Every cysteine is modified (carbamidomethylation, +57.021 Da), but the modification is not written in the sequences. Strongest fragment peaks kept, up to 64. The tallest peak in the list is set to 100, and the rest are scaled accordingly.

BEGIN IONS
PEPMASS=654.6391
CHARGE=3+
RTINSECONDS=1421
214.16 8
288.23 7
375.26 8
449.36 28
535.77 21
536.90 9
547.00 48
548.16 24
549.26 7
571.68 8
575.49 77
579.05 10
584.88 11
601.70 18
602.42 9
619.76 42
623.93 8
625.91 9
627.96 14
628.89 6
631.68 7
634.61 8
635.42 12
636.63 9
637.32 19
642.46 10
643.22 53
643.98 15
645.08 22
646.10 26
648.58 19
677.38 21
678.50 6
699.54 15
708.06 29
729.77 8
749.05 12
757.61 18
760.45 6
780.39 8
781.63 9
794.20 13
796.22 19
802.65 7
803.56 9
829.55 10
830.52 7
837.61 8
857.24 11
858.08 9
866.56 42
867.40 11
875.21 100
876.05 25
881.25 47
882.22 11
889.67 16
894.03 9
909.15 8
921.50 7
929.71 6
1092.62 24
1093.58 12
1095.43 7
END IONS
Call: NVAVHCVFDNEEVGSGTK
Estimated probability: 0.90
Other contenders: none in contention
Molecular formula: C82H128N24O30S | Error: +0.3 ppm | Backbone bonds with an ion: 7 of 17 | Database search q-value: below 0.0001 | Measured neutral mass: 1960.895 Da | Order not fixed by the main ion series: N1-V2, A3-V7, F8-N10, G14-S15, G16-K18
Peak assignments:
449.36: y5
677.38: y7
875.21: y16^2
214.16: b2
780.39: b7
579.05: b10^2
643.22: b11^2
708.06: b12^2
757.61: b13^2
829.55: b15^2
288.23: y3-NH3
375.26: y4-NH3
678.50: y7 iso1

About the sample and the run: Biological source: Eubacterium limosum. The sample: strain: ATCC 8486; material: cells; medium: defined medium with 50 mM proline betaine; treatment: growth substrate proline betaine. The proteins were cleaved with trypsin. Instrument for these spectra: Orbitrap Fusion. Fragment masses are of low resolution, good to about 0.5 m/z.